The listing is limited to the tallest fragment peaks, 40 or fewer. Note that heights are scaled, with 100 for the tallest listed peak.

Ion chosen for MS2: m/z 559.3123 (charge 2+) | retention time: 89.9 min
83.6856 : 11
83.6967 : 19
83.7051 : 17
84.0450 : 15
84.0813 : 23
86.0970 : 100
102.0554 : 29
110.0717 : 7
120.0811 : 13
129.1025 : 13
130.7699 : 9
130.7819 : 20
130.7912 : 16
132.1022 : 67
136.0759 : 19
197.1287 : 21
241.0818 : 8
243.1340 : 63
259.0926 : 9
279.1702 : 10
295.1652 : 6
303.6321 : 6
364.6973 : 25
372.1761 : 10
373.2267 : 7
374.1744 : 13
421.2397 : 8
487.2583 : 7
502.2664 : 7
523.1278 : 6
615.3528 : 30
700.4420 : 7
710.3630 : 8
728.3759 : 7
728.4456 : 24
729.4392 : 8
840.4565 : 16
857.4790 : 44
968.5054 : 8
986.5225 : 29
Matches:
1. KLMELLEEI (near certain)
Modified residues: none | Monoisotopic mass: 1116.6100 Da | Precursor error: -0.0 ppm | Explained intensity: 64%
Assigned peaks: 86.0970 = L/I immonium; 132.1022 = y1; 243.1340 = y2-18; 857.4790 = b7; 615.3528 = b5; 986.5225 = b8; 102.0554 = E immonium; 84.0813 = K-17 immonium; 840.4565 = b7-17; 84.0450 = E-18 immonium; 374.1744 = internal-LME; 372.1761 = y3-18; 259.0926 = internal-EE; 241.0818 = internal-EE-18; 968.5054 = b8-18; 487.2583 = internal-LMEL; 373.2267 = b3; 502.2664 = b4

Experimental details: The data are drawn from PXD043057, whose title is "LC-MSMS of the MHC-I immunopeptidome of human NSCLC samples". The origin of the sample is Homo sapiens. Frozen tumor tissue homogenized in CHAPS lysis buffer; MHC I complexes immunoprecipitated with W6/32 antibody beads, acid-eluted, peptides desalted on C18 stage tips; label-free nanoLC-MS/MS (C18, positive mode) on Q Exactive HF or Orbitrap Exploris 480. Sample conditions: material: lung tumor tissue; clinical group: non-small cell lung carcinoma; extract: MHC class I immunoprecipitation (W6/32), eluted peptides. No protease digestion was performed before the peptides were measured.